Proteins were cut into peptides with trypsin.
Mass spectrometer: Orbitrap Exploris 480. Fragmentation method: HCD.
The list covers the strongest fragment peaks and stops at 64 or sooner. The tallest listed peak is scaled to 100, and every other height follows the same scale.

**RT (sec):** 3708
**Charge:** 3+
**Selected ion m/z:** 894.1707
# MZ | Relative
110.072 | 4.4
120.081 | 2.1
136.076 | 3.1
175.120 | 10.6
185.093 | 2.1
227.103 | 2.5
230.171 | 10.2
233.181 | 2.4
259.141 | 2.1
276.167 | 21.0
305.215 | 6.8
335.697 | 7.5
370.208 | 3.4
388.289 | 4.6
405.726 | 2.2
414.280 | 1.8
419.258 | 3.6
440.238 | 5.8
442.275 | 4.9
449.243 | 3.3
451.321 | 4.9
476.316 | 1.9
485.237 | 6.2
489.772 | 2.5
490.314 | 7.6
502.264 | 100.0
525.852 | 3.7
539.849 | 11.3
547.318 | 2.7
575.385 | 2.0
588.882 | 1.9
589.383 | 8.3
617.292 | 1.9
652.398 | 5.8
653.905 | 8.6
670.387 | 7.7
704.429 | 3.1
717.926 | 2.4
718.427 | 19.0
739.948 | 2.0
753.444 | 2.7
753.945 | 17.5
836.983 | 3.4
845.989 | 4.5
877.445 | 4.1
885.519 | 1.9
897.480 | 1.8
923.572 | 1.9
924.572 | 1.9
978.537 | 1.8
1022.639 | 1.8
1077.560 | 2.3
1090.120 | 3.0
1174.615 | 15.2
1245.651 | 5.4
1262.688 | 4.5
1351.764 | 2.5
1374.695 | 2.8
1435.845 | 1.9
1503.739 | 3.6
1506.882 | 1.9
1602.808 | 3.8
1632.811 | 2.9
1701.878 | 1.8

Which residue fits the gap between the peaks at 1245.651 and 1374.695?
The two peaks differ by 129.044; this matches glutamate (E), residue mass 129.043.

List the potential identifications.
(tmtpro)-NQK(tmtpro)VVEEAPSIFLDPETR
ID confidence: 0.99

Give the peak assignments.
imm F at 120.081, y1 at 175.120, internal PS at 185.093, internal PE at 227.103, y2-NH3 at 259.141, y2 at 276.167, intact tag at 305.215, b1 at 419.258, y4-NH3 at 485.237, b3^2 at 490.314, y4 at 502.264, b4^2 at 539.849, b2 at 547.318, b5^2 at 589.383, y5 at 617.292, b6^2 at 653.905, b7^2 at 718.427, b8^2 at 753.945, b10-H2O^2 at 836.983, b10^2 at 845.989, y7 at 877.445, y9 at 1077.560, b14^2 at 1090.120, y10 at 1174.615, y11 at 1245.651, y12 at 1374.695, b7 at 1435.845, y13 at 1503.739, b8 at 1506.882, y14 at 1602.808, y15 at 1701.878

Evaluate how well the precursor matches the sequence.
By calculation the m/z is 894.1649, which means an error of +6.5 ppm.